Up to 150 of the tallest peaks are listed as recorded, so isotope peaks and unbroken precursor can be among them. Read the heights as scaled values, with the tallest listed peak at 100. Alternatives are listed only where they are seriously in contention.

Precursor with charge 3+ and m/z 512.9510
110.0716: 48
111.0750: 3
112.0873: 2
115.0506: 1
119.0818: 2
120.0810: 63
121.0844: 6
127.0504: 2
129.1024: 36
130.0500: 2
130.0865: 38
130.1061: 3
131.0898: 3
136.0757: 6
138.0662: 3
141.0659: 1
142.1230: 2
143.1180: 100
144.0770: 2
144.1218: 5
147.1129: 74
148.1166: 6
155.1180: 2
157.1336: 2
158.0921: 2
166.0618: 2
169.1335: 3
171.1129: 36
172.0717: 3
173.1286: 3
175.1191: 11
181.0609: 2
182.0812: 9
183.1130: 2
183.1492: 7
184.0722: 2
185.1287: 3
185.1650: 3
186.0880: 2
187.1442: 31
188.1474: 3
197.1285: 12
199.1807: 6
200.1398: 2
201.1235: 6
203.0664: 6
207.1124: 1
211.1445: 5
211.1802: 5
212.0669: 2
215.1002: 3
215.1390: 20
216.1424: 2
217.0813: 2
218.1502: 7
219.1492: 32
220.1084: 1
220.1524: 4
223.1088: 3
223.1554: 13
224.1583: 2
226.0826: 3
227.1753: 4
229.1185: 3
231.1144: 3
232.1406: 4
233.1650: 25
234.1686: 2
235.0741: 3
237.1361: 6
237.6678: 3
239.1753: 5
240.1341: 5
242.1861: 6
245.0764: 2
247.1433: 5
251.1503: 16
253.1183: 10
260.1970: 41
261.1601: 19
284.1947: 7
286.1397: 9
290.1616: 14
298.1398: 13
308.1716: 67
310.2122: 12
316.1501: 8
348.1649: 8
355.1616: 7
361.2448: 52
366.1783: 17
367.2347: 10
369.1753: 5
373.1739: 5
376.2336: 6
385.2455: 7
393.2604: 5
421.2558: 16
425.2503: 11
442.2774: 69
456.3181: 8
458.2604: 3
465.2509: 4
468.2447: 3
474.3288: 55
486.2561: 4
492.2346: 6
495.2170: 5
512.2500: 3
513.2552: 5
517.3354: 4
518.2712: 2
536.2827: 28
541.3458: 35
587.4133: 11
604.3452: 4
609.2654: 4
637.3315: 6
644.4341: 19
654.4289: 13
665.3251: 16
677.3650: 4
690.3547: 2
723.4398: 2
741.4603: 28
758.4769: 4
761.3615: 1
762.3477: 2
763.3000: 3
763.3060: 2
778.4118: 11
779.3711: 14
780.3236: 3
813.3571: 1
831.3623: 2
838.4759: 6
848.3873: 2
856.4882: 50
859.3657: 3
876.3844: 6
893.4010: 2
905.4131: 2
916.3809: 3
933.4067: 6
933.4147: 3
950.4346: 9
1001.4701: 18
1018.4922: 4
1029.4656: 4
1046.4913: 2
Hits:
* AVHIDENNGLITIK (0.99)
Modified residues: none; Chemical formula: C67H113N19O22; Matched intensity: 56%; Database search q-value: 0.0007; Measured neutral mass: 1535.831 Da; Order not shown by the fragments: A1-V2
What each peak is:
- 147.1129: y1
- 260.1970: y2
- 361.2448: y3
- 474.3288: y4
- 237.6678: y4 2+
- 587.4133: y5
- 644.4341: y6
- 758.4769: y7
- 171.1129: b2
- 308.1716: b3
- 421.2558: b4
- 536.2827: b5
- 665.3251: b6
- 779.3711: b7
- 950.4346: b9
- 129.1024: y1-H2O
- 130.0865: y1-NH3
- 242.1861: y2-H2O
- 456.3181: y4-H2O
- 290.1616: b3-H2O
- 518.2712: b5-H2O
- 761.3615: b7-H2O
- 762.3477: b7-NH3
- 876.3844: b8-NH3
- 933.4067: b9-NH3
- 1046.4913: b10-NH3
- 143.1180: a2
- 393.2604: a4
- 637.3315: a6
- 144.0770: int(NG-CO)
- 172.0717: int(NG)
- 187.1442: int(IT-CO)
- 197.1285: int(IT-H2O)
- 199.1807: int(LI-CO)
- 201.1235: int(ID-CO)
- 215.1390: int(IT)
- 217.0813: int(DE-CO)
- 223.1554: int(HI-CO)
- 227.1753: int(LI)
- 229.1185: int(ID)
- 237.1361: int(VH)
- 245.0764: int(DE)
- 251.1503: int(HI)
- 284.1947: int(GLI)
- 366.1783: int(HID)
- 385.2455: int(GLIT)
- 495.2170: int(HIDE)
- 110.0716: H immonium
- 111.0750: H immonium 13C
- 130.1061: y1-H2O 13C
- 131.0898: y1-NH3 13C
- 144.1218: a2 13C
- 148.1166: y1 13C
- 188.1474: int(IT-CO) 13C
- 216.1424: int(IT) 13C
- 224.1583: int(HI-CO) 13C

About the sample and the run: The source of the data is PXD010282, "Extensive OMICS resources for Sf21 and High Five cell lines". Organisms in this study: Spodoptera frugiperda and Trichoplusia ni. Conditions of this sample: strain: Sf21; material: cells; extract: tryptic peptides, high pH reversed-phase prefractionated; method: MaxQuant Andromeda peak list, HCD FTMS. Digestion: trypsin. Charge deconvolution was applied to those fragments whose charge was readable.